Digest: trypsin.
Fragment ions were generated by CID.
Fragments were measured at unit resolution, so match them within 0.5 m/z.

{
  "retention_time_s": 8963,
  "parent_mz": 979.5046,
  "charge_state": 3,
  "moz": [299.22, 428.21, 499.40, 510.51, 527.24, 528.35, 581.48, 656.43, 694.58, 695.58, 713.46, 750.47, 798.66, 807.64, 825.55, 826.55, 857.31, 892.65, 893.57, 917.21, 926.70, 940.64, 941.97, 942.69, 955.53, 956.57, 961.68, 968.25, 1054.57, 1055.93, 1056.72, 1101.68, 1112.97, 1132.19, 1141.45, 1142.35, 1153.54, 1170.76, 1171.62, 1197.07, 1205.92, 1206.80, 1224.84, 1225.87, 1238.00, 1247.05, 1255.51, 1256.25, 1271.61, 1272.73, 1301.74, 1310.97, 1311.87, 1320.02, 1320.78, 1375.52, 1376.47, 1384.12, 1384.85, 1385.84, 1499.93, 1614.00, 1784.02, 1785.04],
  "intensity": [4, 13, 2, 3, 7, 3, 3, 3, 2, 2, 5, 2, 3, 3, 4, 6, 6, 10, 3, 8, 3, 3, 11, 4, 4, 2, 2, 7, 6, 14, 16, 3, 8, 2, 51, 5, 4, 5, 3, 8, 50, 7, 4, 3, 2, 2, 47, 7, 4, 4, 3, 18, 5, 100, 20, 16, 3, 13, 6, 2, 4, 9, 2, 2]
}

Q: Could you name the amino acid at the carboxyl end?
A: Residue: lysine (K).

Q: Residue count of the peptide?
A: Peptide length = 26 residues.

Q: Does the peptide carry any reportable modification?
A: Yes, it has carbamidomethylation on the N-terminus.

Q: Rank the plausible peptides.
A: [Carbamidomethyl]-IQEVEGLEVVAVNDLTDDDMLAHLLK (90%)

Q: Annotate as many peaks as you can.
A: 1320.02 -> y24++; 1141.45 -> y21++; 1205.92 -> y22++; 1255.51 -> y23++; 1310.97 -> y24-H2O++; 1055.93 -> y19++ or y9; 428.21 -> b3; 1384.12 -> y25++; 941.97 -> y17++ or b17++; 892.65 -> y16++; 1614.00 -> y14; 1197.07 -> y22-H2O++ or y22-NH3++; 527.24 -> b4; 1384.85 -> y12; 826.55 -> b7; 857.31 -> y15++; 1054.57 -> b9; 713.46 -> b6; 1170.76 -> y10; 955.53 -> b8; 1271.61 -> y11; 1272.73 -> y11 13C; 299.22 -> b2; 1499.93 -> y13; 825.55 -> y7; 1224.84 -> b11; 656.43 -> b5; 581.48 -> y5; 1171.62 -> y10 13C; 940.64 -> y8; 1225.87 -> b11 13C; 510.51 -> y4; 1785.04 -> y16 13C; 695.58 -> b6-H2O; 1385.84 -> y12 13C; 499.40 -> a4; 750.47 -> y13++; 956.57 -> b8 13C; 1784.02 -> y16; 694.58 -> y6